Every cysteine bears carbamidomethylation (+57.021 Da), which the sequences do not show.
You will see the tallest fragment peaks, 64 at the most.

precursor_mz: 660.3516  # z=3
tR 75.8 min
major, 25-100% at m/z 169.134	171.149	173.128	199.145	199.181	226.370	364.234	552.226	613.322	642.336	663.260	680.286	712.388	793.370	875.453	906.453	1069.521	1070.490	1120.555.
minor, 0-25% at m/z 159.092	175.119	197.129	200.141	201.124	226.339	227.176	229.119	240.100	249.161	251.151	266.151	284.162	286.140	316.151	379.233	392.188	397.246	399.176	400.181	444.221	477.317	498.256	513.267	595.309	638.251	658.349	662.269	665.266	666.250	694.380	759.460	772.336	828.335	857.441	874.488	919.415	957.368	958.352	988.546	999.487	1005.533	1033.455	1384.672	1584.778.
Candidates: {"VVPVSLSEVYLLQCNMK": 0.99}
Modifications: only the fixed ones
Precursor mass error: +3.1 ppm
Bond coverage: 8 of 16
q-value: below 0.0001
Protein's organism: Homo sapiens
Neutral mass: 1978.033 Da
Peak annotations: a2 = 171.149, b2 = 199.145, internal-PVS-H2O = 266.151, internal-PVS = 284.162, internal-SEV = 316.151, internal-PVSL = 397.246, y4 = 552.226, internal-PVSLSE = 613.322, y5-NH3 = 663.260, y5 = 680.286, y6 = 793.370, y7 = 906.453, y8 = 1069.521, y11 = 1384.672, y13 = 1584.778

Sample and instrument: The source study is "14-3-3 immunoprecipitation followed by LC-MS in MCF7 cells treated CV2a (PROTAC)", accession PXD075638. The biological source of the sample is Homo sapiens. Sample details: strain: MCF7; material: cells; extract: pan-14-3-3 immunoprecipitation. Protease: trypsin. The measurements used Orbitrap Exploris 480 as the mass spectrometer and HCD for fragmentation.